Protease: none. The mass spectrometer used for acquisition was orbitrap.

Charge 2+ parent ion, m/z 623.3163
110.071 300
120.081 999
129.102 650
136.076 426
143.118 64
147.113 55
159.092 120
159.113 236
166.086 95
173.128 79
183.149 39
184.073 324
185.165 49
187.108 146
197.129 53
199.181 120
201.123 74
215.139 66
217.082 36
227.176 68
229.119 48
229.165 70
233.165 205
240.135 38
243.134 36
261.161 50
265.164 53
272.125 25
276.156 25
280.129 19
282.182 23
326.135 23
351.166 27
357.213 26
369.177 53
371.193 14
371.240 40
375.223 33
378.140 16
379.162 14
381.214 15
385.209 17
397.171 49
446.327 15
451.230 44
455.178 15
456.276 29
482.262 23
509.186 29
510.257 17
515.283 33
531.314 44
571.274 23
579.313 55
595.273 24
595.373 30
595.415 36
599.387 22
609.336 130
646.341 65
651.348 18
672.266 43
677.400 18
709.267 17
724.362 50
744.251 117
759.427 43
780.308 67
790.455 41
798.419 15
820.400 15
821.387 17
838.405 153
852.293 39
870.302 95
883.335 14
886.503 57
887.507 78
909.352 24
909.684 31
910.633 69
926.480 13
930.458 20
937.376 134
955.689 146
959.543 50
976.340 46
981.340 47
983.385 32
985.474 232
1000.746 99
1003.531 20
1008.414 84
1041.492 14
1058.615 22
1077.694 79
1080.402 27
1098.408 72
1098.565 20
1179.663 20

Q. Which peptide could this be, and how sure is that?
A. FLFNDSRVTF (firm)

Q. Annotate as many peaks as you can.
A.
120.08: Imm-F
985.47: y8
233.17: a2
838.41: y7
609.34: y5
166.09: y1
724.36: y6
261.16: b2
1098.57: y9
821.39: y7-NH3
820.40: y7-H2O

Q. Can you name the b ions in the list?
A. b2.